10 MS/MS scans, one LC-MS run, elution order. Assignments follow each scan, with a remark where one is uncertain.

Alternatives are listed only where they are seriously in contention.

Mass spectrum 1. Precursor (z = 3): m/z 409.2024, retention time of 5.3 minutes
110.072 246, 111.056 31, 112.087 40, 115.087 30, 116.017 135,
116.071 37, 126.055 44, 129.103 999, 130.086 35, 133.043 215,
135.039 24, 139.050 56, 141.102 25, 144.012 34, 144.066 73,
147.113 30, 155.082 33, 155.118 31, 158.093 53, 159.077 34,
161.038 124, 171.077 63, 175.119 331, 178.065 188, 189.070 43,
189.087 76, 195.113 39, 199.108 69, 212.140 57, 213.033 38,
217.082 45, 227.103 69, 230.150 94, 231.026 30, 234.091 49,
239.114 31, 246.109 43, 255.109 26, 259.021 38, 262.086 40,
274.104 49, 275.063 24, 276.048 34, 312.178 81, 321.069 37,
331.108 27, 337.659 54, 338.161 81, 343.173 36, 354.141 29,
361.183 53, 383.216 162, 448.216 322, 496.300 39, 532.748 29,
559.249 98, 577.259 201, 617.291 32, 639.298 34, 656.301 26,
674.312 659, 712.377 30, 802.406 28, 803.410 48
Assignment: KHTPEAGGSGQ(deam)R
Reliability: 45%
Next best: other 55%
Annotation: imm(H) = 110.072 | imm(R-NH3) = 112.087 | y1-NH3 = 158.093 | y1 = 175.119 | y3-H2O = 343.173 | y3 = 361.183 | y4 = 448.216

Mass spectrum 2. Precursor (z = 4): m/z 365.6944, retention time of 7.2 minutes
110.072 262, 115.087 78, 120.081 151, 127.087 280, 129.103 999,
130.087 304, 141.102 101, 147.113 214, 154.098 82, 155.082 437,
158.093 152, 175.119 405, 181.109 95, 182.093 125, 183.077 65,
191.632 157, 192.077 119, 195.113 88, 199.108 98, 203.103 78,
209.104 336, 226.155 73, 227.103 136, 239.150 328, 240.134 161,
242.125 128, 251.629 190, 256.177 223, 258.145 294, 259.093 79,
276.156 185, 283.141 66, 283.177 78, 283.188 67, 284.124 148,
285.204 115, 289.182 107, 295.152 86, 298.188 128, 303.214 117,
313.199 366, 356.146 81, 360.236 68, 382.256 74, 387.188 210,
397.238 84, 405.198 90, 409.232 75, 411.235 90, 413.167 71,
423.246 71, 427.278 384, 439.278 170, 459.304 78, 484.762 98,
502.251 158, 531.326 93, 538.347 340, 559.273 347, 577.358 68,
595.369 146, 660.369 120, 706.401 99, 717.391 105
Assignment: QATENAK(cam)EEVKR
Reliability: 25%
Next best: QATENAKEEVK(cam)R 15%; other 60%
The peaks do not settle the modification site.
Annotation for the leading candidate: y1-NH3 = 158.093 | y1 = 175.119 | b2-H2O = 182.093 | b2-NH3 = 183.077 | b3-H2O = 283.141 | b3-NH3 = 284.124 | y2-H2O = 285.204 | y2 = 303.214 | b4-NH3 = 413.167 | y6^2 = 423.246 | y4 = 531.326 | y5 = 660.369

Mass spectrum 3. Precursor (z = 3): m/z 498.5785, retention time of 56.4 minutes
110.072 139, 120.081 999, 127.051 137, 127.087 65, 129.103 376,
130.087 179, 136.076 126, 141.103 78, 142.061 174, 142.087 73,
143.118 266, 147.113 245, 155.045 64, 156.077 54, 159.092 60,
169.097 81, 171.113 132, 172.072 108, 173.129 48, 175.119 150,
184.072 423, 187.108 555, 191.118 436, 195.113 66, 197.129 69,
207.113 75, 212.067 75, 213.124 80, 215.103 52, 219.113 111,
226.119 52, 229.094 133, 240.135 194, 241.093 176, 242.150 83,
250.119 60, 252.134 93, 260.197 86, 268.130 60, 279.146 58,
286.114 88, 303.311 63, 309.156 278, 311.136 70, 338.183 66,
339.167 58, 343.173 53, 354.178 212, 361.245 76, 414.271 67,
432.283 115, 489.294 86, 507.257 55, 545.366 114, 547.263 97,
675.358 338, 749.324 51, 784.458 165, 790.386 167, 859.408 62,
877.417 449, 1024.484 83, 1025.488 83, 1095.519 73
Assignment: (cam)-GNGIAFSDGERWK
Reliability: 50%
Next best: other 50%
Annotation: imm(F) = 120.081 | y1-H2O = 129.103 | y1-NH3 = 130.087 | y1 = 147.113 | imm(W) = 159.092 | b2-NH3 = 212.067 | b2 = 229.094 | internal GIA = 242.150 | b3 = 286.114 | y5^2 = 338.183 | internal GER = 343.173 | y3 = 489.294 | y5 = 675.358 | y6 = 790.386 | y7-H2O = 859.408 | y7 = 877.417 | y8 = 1024.484 | y8 M+1 = 1025.488 | y9 = 1095.519

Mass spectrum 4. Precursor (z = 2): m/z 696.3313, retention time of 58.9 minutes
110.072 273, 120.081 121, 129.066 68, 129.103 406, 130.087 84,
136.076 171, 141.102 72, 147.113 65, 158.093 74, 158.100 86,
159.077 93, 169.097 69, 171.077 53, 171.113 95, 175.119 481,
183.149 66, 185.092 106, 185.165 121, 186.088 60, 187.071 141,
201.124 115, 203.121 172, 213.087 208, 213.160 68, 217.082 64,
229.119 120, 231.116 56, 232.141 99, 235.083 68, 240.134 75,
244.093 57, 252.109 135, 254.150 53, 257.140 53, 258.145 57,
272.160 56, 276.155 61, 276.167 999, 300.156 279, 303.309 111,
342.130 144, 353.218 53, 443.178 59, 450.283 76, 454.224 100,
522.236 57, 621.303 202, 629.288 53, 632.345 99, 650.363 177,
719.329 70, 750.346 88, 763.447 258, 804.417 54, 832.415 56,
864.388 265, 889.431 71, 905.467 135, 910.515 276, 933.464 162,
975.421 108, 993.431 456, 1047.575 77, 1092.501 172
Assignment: ADIVENQ(deam)VMDTR
Reliability: 90%
Next best: ADIVEN(deam)QVMDTR 10%
The peaks do not settle the modification site.
Modifications: deamidation on Q7; Calculated mass: 1390.6398 Da; Intensity explained: 39%; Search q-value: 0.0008; Organism: Mus musculus; Order taken from the database: A1-D2, M9-D10
Annotation for the leading candidate: y1-NH3 = 158.093 | a2 = 159.077 | y1 = 175.119 | b2 = 187.071 | a3 = 272.160 | y2 = 276.167 | b3 = 300.156 | y4 = 522.236 | y5 = 621.303 | y6 = 750.346 | y7 = 864.388 | y8-H2O = 975.421 | y8 = 993.431 | y9 = 1092.501

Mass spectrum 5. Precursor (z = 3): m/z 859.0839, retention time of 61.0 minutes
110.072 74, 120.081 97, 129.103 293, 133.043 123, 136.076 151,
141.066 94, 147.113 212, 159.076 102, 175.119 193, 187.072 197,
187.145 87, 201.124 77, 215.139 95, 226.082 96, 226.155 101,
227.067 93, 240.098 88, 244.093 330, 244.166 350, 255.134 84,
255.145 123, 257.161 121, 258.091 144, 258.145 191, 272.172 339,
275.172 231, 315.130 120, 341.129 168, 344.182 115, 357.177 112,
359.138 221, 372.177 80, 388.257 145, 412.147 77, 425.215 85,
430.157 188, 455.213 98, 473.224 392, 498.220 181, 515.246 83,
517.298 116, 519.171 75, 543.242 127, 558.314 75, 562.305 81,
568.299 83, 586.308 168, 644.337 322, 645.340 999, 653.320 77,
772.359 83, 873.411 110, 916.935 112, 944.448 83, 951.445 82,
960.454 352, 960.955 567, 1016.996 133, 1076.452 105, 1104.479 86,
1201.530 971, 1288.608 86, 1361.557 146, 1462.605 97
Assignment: GEQDLISN(deam)GQQVLVC(cam)NQEGSSRR
Reliability: 70%
Next best: GEQDLISNGQ(deam)QVLVC(cam)NQEGSSRR 5%; GEQDLISNGQQ(deam)VLVC(cam)NQEGSSRR 5%; other 20%
The peaks do not settle the modification site.
Organism: Mus musculus
Annotation for the leading candidate: imm(C(cam)) = 133.043 | a2 = 159.076 | y1 = 175.119 | b2 = 187.072 | b3 = 315.130 | b4-H2O = 412.147 | b4 = 430.157 | a5 = 515.246 | b5 = 543.242 | y5 = 562.305 | y11^2 = 653.320 | y16^2 = 916.935 | y17-H2O^2 = 951.445 | y17^2 = 960.454 | y17^2 M+1 = 960.955 | y18^2 = 1016.996 | y9-NH3 = 1076.452 | y11-NH3 = 1288.608

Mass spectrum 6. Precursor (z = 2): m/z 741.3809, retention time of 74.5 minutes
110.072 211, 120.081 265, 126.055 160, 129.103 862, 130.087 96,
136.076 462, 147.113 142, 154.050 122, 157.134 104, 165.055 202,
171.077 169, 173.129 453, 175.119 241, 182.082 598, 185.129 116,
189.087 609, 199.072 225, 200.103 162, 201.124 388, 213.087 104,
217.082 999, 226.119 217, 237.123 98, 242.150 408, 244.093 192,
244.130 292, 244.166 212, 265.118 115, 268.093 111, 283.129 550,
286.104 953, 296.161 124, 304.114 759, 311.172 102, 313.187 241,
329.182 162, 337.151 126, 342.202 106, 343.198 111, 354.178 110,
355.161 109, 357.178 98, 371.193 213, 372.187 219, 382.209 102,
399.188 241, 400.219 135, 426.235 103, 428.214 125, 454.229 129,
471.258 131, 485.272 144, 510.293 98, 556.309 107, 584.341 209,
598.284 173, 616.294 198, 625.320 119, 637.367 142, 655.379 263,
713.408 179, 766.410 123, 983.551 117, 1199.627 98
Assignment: SESLQALQDKVTY
Reliability: 99%
Modifications: none; Calculated mass: 1480.7409 Da; Intensity explained: 64%; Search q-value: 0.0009; Organism: Mus musculus; Order taken from the database: S1-E2, L4-A6, L7-Q8, K10-V11
Annotation: imm(Y) = 136.076 | internal AL-CO = 157.134 | internal SL-CO = 173.129 | y1 = 182.082 | internal AL = 185.129 | a2 = 189.087 | b2-H2O = 199.072 | internal QA = 200.103 | internal SL = 201.124 | b2 = 217.082 | internal LQ = 242.150 | internal QD = 244.093 | internal DK = 244.130 | y2-H2O = 265.118 | y2 = 283.129 | b3-H2O = 286.104 | b3 = 304.114 | internal SLQ-H2O = 311.172 | internal LQA = 313.187 | internal SLQ = 329.182 | internal DKV = 343.198 | internal LQD = 357.178 | internal QDK = 372.187 | b4-H2O = 399.188 | internal SLQA = 400.219 | internal ALQD = 428.214 | internal QDKV = 471.258 | internal LQDK = 485.272 | y4 = 510.293 | b6-H2O = 598.284 | b6 = 616.294 | y5 = 625.320 | b11 = 1199.627

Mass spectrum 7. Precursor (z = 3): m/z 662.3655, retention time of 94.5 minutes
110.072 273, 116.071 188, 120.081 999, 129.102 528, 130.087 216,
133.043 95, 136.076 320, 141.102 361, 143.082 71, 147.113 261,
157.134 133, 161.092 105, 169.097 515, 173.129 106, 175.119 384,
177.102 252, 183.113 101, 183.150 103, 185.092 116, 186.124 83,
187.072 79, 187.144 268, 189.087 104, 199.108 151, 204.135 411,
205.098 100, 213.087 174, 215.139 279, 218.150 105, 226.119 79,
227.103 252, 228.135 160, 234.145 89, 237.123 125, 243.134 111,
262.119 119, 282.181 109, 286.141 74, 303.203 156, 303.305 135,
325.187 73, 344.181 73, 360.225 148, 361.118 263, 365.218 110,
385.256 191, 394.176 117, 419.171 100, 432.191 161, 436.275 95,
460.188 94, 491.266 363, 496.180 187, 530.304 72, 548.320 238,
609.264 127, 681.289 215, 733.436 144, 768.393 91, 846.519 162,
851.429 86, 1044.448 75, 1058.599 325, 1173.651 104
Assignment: STPAITLENPDIK(cam)YPLR
Reliability: 90%
Modifications: carbamidomethylation on K13; Calculated mass: 1984.0629 Da; Intensity explained: 17%; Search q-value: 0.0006; Organism: Mus musculus; Order taken from the database: S1-T2, A4-N9, P10-D11, P15-L16
Annotation: imm(Y) = 136.076 | a2 = 161.092 | y1 = 175.119 | b2 = 189.087 | b3 = 286.141 | y3 = 385.256 | y4 = 548.320 | y5 = 733.436 | y6 = 846.519 | y8 = 1058.599

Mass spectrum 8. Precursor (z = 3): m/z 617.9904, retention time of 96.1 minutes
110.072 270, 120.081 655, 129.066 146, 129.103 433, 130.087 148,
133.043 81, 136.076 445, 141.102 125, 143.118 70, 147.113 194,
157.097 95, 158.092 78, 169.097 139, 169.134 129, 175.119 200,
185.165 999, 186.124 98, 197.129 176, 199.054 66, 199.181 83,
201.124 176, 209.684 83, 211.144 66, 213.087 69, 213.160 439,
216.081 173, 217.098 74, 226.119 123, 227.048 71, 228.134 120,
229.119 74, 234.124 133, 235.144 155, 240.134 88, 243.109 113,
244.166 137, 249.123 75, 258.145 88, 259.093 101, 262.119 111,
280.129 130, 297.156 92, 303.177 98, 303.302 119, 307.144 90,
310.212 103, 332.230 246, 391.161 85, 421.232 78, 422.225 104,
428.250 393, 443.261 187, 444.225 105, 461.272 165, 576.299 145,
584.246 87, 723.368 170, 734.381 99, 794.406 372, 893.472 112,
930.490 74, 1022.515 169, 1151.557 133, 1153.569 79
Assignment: VLVGANFEEVAFDEK(cam)K
Reliability: 75%
Next best: other 25%
Annotation: imm(F) = 120.081 | y1-H2O = 129.103 | y1-NH3 = 130.087 | y1 = 147.113 | a2 = 185.165 | b2 = 213.160 | internal VGA = 228.134 | internal GAN = 243.109 | y2 = 332.230 | internal NFE = 391.161 | y3-H2O = 443.261 | y3 = 461.272 | y4 = 576.299 | y5 = 723.368 | y6 = 794.406 | y7 = 893.472 | y8 = 1022.515 | y9 = 1151.557

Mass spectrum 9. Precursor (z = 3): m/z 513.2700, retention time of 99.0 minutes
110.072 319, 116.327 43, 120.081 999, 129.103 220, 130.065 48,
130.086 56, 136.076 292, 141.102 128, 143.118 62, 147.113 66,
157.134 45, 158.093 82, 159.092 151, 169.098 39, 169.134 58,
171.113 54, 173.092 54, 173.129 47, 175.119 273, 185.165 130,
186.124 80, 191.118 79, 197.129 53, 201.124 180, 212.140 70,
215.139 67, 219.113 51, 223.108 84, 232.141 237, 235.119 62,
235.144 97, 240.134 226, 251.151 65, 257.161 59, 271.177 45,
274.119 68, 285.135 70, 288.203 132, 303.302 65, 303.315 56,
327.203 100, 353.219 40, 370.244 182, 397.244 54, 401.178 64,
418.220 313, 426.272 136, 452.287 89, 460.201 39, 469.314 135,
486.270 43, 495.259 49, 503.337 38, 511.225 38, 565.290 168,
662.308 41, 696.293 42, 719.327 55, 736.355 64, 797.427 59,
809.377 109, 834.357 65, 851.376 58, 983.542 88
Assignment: (cam)-AKIVFADGNFWGR
Reliability: 55%
Next best: AK(cam)IVFADGNFWGR 20%; other 25%
The peaks do not settle the modification site.
Annotation for the leading candidate: b2-H2O^2 = 120.081 | y1-NH3 = 158.093 | imm(W) = 159.092 | y1 = 175.119 | internal FA-CO = 191.118 | internal FA = 219.113 | y2 = 232.141 | b2-NH3 = 240.134 | b2 = 257.161 | b3-NH3 = 353.219 | b3 = 370.244 | y3 = 418.220 | b4-NH3 = 452.287 | b4 = 469.314 | y4 = 565.290 | y5-NH3 = 662.308 | y6-NH3 = 719.327 | y6 = 736.355 | y7-NH3 = 834.357 | y7 = 851.376

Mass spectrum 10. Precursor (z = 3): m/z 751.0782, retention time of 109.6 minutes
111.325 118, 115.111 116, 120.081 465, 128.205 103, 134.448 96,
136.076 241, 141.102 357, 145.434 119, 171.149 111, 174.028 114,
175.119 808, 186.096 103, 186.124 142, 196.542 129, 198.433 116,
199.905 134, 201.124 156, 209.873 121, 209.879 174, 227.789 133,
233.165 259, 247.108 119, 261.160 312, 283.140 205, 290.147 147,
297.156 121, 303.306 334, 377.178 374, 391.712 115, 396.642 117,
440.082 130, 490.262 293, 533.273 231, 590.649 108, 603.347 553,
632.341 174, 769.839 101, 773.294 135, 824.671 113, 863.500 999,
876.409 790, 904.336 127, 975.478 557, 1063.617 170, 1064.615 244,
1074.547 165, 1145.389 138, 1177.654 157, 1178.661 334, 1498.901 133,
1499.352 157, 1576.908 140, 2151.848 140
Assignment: K(cam)FAEVEDVVNSILFLLSDR
Reliability: 65%
Next best: (cam)-KFAEVEDVVNSILFLLSDR 20%
The peaks do not settle the modification site.
Organism: Mus musculus
Annotation for the leading candidate: imm(F) = 120.081 | y1 = 175.119 | internal SI = 201.124 | internal LF-CO = 233.165 | internal LF = 261.160 | y2 = 290.147 | y3 = 377.178 | y4 = 490.262 | b4 = 533.273 | y5 = 603.347 | b5 = 632.341 | y7 = 863.500 | b7 = 876.409 | b8 = 975.478 | y9 = 1063.617 | b9 = 1074.547 | y10 = 1177.654

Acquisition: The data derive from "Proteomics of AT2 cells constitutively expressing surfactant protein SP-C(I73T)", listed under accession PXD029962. The origin of the sample is Mus musculus. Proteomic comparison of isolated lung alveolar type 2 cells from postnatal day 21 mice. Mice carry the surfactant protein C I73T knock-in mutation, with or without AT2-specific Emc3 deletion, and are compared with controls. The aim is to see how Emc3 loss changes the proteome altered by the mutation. Sample details: strain: C57BL/6J; material: isolated lung alveolar type 2 cells; genotype: wild type (WT/CreERT). Cleavage enzyme: trypsin. Instrument and fragmentation method: Q Exactive HF, HCD.